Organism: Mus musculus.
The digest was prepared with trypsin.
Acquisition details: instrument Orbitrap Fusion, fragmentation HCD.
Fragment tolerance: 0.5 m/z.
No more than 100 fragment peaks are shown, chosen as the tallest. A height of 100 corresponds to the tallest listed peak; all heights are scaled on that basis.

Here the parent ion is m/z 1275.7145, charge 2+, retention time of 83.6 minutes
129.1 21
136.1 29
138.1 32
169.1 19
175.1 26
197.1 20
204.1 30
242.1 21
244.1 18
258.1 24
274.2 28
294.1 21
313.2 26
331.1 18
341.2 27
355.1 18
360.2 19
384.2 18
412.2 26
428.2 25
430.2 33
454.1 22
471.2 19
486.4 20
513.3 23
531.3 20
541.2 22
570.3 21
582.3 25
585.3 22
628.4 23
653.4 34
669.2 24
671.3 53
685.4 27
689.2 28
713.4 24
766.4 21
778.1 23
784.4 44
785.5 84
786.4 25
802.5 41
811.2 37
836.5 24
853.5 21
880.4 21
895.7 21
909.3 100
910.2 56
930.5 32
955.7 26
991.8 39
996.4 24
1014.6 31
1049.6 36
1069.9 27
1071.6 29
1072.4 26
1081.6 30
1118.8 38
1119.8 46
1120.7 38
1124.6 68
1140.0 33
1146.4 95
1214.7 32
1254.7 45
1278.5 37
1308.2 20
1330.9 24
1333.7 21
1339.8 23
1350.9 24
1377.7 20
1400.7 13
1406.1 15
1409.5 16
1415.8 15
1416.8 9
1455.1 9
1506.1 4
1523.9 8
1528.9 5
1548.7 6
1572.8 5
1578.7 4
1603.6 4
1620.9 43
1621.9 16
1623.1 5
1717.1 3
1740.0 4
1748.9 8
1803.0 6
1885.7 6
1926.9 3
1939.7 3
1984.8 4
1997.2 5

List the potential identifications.
TAASVTSALQPPVISLTQPTQVGVGK
How sure: confident, 99%

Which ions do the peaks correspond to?
y1-H2O (129.1); y2 (204.1); b3 (244.1); b4-H2O (313.2); b4 (331.1); y4 (360.2); b5-H2O (412.2); b5 (430.2); b6-H2O (513.3); b6 (531.3); y6-NH3 (570.3); b8-H2O (671.3); b8 (689.2); b9-H2O (784.4); y8 (785.5); y8 M+1 (786.4); b9 (802.5); y16^2 (811.2); b10 (930.5); y10 (1014.6); b12 (1124.6); y12 (1214.7); y15-H2O (1506.1); y15 (1523.9); y16 (1620.9); y16 M+1 (1621.9)